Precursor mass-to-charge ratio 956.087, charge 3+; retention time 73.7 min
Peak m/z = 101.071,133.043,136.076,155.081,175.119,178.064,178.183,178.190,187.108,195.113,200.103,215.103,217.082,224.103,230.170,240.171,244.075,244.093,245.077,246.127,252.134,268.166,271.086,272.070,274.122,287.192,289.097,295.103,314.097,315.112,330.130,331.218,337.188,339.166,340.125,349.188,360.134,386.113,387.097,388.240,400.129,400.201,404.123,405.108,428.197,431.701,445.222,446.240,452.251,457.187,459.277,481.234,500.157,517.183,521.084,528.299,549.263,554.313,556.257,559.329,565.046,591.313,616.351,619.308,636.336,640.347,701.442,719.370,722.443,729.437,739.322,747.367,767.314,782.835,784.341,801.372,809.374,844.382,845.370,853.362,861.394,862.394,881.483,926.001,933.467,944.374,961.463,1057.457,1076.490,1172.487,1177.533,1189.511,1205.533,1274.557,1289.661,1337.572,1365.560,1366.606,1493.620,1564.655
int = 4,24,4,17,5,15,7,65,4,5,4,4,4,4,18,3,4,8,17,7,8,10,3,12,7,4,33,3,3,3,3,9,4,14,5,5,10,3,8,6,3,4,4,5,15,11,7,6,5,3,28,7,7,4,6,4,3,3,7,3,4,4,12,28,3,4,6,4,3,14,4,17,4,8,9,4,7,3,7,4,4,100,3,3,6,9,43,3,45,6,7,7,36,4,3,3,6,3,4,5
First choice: [+229.1629]-TGAC[+57.0215]QDVDEC[+57.0215]QAIPGLC[+57.0215]QGGNC[+57.0215]IN
Reliability: fair
Could also be: [+229.1629]-TGAC[+57.0215]QDVDEC[+57.0215]QAIPGIC[+57.0215]QGGNC[+57.0215]IN [speculative]
These differ only by I and L, which have the same mass.
Fragment ions (first sequence):
| m/z | ion |
|---|---|
| 862.394 | b6+ |
| 1076.490 | b8+ |
| 961.463 | b7+ |
| 1205.533 | b9+ |
| 289.097 | internal-GAC[+57.0215] |
| 619.308 | b4+ |
| 459.277 | b3+ |
| 133.043 | imm C(cam) |
| 230.170 | whole tag |
| 747.367 | b5+ |
| 428.197 | internal-PGLC[+57.0215] |
| 268.166 | internal-IPG |
| 360.134 | internal-AC[+57.0215]Q |
| 331.218 | b1+ |
| 387.097 | internal-DEC[+57.0215]-H2O |
| 845.370 | b6-NH3+ |
| 1177.533 | a9+ |
| 556.257 | internal-PGLC[+57.0215]Q |
| 1189.511 | y11+ |
| 933.467 | a7+ |
| 1172.487 | y11-NH3+ |
| 1365.560 | b10+ |
| 388.240 | b2+ |
| 405.108 | internal-DEC[+57.0215] |
| 1564.655 | b12+ |
| 1493.620 | b11+ |
| 101.071 | imm Q |
| 404.123 | internal-C[+57.0215]QD |
| 719.370 | a5+ |
| 591.313 | a4+ |
| 330.130 | internal-DVD |
| 1337.572 | a10+ |
| 844.382 | b6-H2O+ |

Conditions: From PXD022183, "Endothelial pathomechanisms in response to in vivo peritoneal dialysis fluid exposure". The sample was taken from Homo sapiens. Digestion was done with trypsin. The fragmentation method was HCD, and the measurements were made on Q Exactive.